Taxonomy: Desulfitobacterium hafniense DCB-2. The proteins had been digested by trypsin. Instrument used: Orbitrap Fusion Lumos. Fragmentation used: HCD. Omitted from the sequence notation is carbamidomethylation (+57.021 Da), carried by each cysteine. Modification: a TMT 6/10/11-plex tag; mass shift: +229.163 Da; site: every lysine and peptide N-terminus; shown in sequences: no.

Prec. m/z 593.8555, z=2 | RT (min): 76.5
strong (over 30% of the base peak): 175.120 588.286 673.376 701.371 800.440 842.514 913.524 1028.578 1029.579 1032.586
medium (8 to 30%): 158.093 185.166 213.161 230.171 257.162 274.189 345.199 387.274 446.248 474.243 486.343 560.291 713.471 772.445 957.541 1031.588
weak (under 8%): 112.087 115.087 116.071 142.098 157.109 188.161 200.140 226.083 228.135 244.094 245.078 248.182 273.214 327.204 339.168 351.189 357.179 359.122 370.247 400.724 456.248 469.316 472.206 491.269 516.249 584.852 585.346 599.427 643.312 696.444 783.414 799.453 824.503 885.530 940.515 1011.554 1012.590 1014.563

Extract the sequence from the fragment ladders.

A precursor at m/z 593.8555 with charge 2+ means a neutral mass of 1185.696 Da.

The y series goes from the C-terminus, and its starting value is water plus a proton (19.018):
y1 175.120: +156.102 = R
y2 274.189: +99.069 = V
y3 387.274: +113.085 = L/I
y4 486.343: +99.069 = V
y5 599.427: +113.084 = L/I
y6 713.471: +114.044 = N
y7 842.514: +129.043 = E
From the final y ion to the full peptide (MH+): 344.19 = D with the terminal +229.16

The b ladder begins at 1.007 (a proton) and is read from the N-terminus:
b1 345.199: +344.192 = D with the terminal +229.16
b2 474.243: +129.044 = E
b3 588.286: +114.043 = N
b4 701.371: +113.085 = L/I
b5 800.440: +99.069 = V
b6 913.524: +113.084 = L/I
b7 1012.590: +99.066 = V
Remaining mass between the last b ion and MH+ - H2O: 156.10 = R

The match is the peptide DENIVLVR. Its calculated mass is 1185.692 Da. Telling L from I takes more than these masses.

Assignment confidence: 99%
Assigned peaks: 112.09 (imm. R-NH3) | 157.11 (y1-H2O) | 158.09 (y1-NH3) | 175.12 (y1) | 185.17 (internal-IV-CO) | 200.14 (internal-NI-CO) | 213.16 (internal-IV) | 226.08 (internal-EN-H2O) | 228.14 (internal-NI) | 230.17 (whole tag) | 244.09 (internal-EN) | 257.16 (y2-NH3) | 274.19 (y2) | 327.20 (internal-NIV) | 339.17 (internal-ENI-H2O) | 345.20 (b1) | 357.18 (internal-ENI) | 370.25 (y3-NH3) | 387.27 (y3) | 446.25 (a2) | 456.25 (internal-ENIV) | 469.32 (y4-NH3) | 474.24 (b2) | 486.34 (y4) | 560.29 (a3) | 584.85 (precursor-H2O²⁺) | 585.35 (precursor-NH3²⁺) | 588.29 (b3) | 599.43 (y5) | 673.38 (a4) | 696.44 (y6-NH3) | 701.37 (b4) | 713.47 (y6) | 772.45 (a5) | 783.41 (b5-NH3) | 800.44 (b5) | 824.50 (y7-H2O) | 842.51 (y7) | 885.53 (a6) | 913.52 (b6) | 1012.59 (b7)